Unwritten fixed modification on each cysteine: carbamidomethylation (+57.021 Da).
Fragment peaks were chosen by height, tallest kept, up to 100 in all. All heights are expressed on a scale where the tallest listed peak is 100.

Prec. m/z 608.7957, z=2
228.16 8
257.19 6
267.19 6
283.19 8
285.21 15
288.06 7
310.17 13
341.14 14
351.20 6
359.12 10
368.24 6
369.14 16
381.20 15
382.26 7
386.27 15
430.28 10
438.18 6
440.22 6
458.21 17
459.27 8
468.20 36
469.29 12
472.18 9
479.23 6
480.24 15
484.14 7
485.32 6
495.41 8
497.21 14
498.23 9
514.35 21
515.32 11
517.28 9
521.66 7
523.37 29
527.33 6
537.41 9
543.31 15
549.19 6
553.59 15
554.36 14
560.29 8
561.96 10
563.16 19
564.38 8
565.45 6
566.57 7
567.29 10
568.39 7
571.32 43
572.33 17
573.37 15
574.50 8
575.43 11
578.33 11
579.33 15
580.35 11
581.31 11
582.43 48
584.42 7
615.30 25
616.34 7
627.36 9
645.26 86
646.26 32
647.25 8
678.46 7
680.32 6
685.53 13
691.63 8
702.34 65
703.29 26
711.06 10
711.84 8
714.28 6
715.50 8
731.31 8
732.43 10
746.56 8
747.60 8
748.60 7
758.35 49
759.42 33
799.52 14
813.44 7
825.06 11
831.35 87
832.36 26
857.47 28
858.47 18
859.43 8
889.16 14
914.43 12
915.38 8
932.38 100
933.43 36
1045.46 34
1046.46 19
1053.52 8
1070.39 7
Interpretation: GNLTESFSAYK, probability 99%
Modifications: none
Chemical formula: C54H81N13O19
Calculated mass: 1215.5772 Da
Precursor error: -0.3 ppm
Explained intensity: 39%
Cleavages seen: 9 of 10
Protein match: Retrotransposon hot spot (RHS) protein (TCDM_02054, V5BNA2)
Position in protein: 336-346
Species: Trypanosoma cruzi
Observed mass: 1215.577 Da
Ion assignments: 257.19 a3; 267.19 b3-H2O; 285.21 b3; 310.17 y2; 368.24 b4-H2O; 369.14 b4-NH3; 381.20 y3; 386.27 b4; 468.20 y4; 469.29 y4 iso1; 497.21 b5-H2O; 523.37 y9++; 615.30 y5; 616.34 y5 iso1; 702.34 y6; 703.29 y6 iso1; 731.31 b7-H2O; 813.44 y7-H2O; 831.35 y7; 832.36 y7 iso1; 914.43 y8-H2O; 932.38 y8; 933.43 y8 iso1; 1045.46 y9; 1046.46 y9 iso1; 1070.39 b10

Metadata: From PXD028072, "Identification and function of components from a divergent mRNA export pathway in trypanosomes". The origin of the sample is Trypanosoma cruzi Dm28c. Experimental condition: strain: Dm28c; treatment: pull-down bait TcSub2. Digested with trypsin. Instrument: LTQ Orbitrap XL ETD. The fragment scans are low resolution (about ±0.5 m/z).